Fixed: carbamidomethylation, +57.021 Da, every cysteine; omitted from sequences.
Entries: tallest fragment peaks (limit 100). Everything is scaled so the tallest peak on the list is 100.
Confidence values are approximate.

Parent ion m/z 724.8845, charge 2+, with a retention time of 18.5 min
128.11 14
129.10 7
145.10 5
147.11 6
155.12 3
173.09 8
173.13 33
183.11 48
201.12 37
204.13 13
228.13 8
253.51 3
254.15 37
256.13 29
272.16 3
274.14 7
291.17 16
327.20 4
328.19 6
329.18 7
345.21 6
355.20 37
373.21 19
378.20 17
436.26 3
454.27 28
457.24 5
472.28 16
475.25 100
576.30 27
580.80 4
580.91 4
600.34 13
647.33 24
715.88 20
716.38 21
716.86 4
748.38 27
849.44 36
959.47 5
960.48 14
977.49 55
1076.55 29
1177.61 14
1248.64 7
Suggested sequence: VTATVQTTATPSSGK - 99%
Mods: none
Elemental formula: C60H105N17O24
Theoretical neutral mass: 1447.7518 Da
Intensity explained: 91%
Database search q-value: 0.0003
Protein's organism: Dictyostelium discoideum
Precursor neutral mass: 1447.754 Da
Order not fixed by the main ion series: V1-T2
Matched peaks: y(1) (147.11) | y(2) (204.13) | y(3) (291.17) | y(4) (378.20) | y(5) (475.25) | y(6) (576.30) | y(7) (647.33) | y(8) (748.38) | y(9) (849.44) | y(10) (977.49) | y(11) (1076.55) | y(12) (1177.61) | y(13) (1248.64) | b(2) (201.12) | b(3) (272.16) | b(4) (373.21) | b(5) (472.28) | b(6) (600.34) | y(1)-H2O (129.10) | y(3)-NH3 (274.14) | y(5)-H2O (457.24) | y(10)-H2O (959.47) | y(10)-NH3 (960.48) | y(12)-NH3 2+ (580.80) | b(2)-H2O (183.11) | b(3)-H2O (254.15) | b(4)-H2O (355.20) | b(5)-H2O (454.27) | a(2) (173.13) | a(4) (345.21) | precursor-H2O 2+ (715.88) | precursor-NH3 2+ (716.38) | internal-TA-CO (145.10) | internal-TA (173.09) | internal-VQ (228.13) | internal-TVQ (329.18)

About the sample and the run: The material is from Dictyostelium discoideum. Experimental condition: strain: AX3; genotype: wild type; treatment: immunoprecipitation with anti-O-Ser-fucose antibody; extract: anti-FOS immunoprecipitate. Proteins were cut into peptides with trypsin. The peptide ions were fragmented by HCD; the mass spectrometer was Q Exactive Plus.